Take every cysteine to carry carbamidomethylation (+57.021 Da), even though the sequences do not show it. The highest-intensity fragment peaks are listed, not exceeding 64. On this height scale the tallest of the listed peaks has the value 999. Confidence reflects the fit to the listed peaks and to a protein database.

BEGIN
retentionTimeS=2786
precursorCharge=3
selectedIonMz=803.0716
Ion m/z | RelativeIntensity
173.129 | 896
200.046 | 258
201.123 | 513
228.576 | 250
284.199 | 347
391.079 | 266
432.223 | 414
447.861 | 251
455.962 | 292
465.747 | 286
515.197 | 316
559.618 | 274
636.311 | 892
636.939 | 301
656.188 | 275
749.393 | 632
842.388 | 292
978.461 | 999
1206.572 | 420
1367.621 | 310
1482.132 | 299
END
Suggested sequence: GLLFGSQGAAAEVDINDLGFQER
Certainty: 90%
PTMs: none
Bonds covered: 6 of 22
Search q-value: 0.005
Fragment annotation:
- y3, 432.22
- y5, 636.31
- y6, 749.39
- y8, 978.46
- y10, 1206.57
- b3, 284.20

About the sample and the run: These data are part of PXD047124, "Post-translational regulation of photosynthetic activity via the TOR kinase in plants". Source organism: Nicotiana benthamiana. Experimental condition: material: leaf; treatment: biotin labelling; extract: streptavidin enrichment of biotinylated proteins. For digestion, trypsin was used. Data were collected with HCD fragmentation on Q Exactive.